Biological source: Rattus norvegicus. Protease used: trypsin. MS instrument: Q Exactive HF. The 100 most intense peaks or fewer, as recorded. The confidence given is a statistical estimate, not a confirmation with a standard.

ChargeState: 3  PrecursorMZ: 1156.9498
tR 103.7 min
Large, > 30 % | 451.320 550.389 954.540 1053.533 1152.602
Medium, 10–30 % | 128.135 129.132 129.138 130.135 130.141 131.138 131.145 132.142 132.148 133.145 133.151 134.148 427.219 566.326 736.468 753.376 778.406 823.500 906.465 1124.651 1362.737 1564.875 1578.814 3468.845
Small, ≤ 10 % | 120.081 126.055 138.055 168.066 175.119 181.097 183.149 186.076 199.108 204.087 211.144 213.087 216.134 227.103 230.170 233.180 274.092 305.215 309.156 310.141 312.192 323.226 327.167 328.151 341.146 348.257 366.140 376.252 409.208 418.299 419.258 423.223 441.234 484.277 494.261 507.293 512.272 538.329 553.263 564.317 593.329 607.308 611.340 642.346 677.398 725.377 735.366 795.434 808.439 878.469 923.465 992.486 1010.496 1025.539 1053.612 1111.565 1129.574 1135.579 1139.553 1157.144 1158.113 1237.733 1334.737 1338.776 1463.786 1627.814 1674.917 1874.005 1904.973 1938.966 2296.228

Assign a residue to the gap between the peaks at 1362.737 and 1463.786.
That is a gap of 101.049, so it matches threonine (T) (residue mass 101.048).

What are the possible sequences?
1. [TMTpro]-NFPDQFVPITDPTQPETIAVMSWVK[TMTpro] (confidence 99%)

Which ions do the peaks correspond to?
120.08 = F immonium | 128.14 = reporter ion | 129.13 = reporter ion | 129.14 = reporter ion | 130.14 = reporter ion | 130.14 = reporter ion | 131.14 = reporter ion | 131.15 = reporter ion | 132.14 = reporter ion | 132.15 = reporter ion | 133.15 = reporter ion | 133.15 = reporter ion | 134.15 = reporter ion | 181.10 = internal PT-H2O | 183.15 = internal PI-CO | 199.11 = internal PT | 211.14 = internal PI | 213.09 = internal PD | 227.10 = internal PE | 305.22 = whole tag | 309.16 = internal PTQ-H2O | 310.14 = internal PET-H2O | 312.19 = internal PIT | 327.17 = internal PTQ | 328.15 = internal PET | 341.15 = internal PDQ | 419.26 = b1 | 427.22 = internal PITD | 441.23 = internal PETI | 451.32 = y1 | 512.27 = internal PETIA | 538.33 = a2 | 550.39 = y2 | 553.26 = internal PTQPE | 566.33 = b2 | 611.34 = internal PETIAV | 736.47 = y3 | 778.41 = b4 | 823.50 = y4 | 878.47 = a5 | 906.47 = b5 | 954.54 = y5 | 1025.54 = a6 | 1053.53 = b6 | 1053.61 = y6 | 1124.65 = y7 | 1135.58 = b7-NH3 | 1152.60 = b7 | 1237.73 = y8 | 1334.74 = a9 | 1338.78 = y9 | 1362.74 = b9 | 1463.79 = b10 | 1564.88 = y11 | 1578.81 = b11 | 1674.92 = y12-H2O | 1874.01 = y14-NH3 | 1904.97 = b14 | 3468.85 = parent

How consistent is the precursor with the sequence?
The theoretical value, m/z 1156.9505, yields a relative error of -0.6 ppm.

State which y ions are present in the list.
y1, y2, y3, y4, y5, y6, y7, y8, y9 and y11.

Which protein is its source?
Carboxypeptidase D (Cpd, Q9JHW1), residues 636 to 660.